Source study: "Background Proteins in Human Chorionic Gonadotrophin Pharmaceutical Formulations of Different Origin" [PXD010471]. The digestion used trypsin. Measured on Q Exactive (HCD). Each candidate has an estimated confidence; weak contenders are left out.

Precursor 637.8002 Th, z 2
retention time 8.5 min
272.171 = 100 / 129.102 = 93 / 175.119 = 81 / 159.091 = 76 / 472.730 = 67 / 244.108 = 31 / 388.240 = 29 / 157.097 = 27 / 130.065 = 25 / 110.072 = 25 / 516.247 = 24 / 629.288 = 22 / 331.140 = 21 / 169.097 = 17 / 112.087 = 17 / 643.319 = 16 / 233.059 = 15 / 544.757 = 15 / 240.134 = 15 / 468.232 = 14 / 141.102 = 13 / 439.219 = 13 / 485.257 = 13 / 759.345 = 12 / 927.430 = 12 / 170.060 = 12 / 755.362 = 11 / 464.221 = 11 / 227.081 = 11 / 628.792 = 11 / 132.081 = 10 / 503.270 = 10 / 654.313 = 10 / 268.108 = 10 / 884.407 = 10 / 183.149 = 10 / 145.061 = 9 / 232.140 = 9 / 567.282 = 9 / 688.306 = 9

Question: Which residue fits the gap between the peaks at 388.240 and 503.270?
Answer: The spacing comes out at 115.030. That corresponds to aspartate (D), residue mass 115.027.

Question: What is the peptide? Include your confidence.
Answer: WGSPAASDDGRR (0.99)

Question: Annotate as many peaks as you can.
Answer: 112.087 (Imm-R-NH3); 141.102 (internal PA-CO); 145.061 (internal GS); 159.091 (Imm-W); 169.097 (internal PA); 175.119 (y1); 240.134 (internal PAA); 244.108 (b2); 331.140 (b3); 388.240 (y3); 464.221 (y9-NH3(2+)); 472.730 (y9(2+)); 485.257 (y4-H2O); 503.270 (y4); 516.247 (y10(2+)); 544.757 (y11(2+)); 628.792 (precursor-H2O(2+)); 629.288 (precursor-NH3(2+)); 688.306 (y6-NH3); 927.430 (y9-NH3)